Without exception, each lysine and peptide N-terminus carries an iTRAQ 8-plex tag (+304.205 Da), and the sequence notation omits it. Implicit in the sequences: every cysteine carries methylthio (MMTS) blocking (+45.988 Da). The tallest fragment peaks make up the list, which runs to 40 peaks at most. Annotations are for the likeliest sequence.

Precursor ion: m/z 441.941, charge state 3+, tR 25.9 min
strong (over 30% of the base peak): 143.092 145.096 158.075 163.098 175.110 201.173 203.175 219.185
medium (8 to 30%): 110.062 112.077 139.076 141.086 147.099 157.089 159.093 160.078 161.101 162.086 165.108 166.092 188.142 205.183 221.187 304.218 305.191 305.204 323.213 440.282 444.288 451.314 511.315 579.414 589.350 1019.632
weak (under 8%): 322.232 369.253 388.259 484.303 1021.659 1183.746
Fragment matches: no ion series assigned
Best candidate: unassigned
Measured neutral mass: 1322.801 Da

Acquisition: Sample origin: Homo sapiens. Enzyme: trypsin. The spectra were recorded on TripleTOF 5600.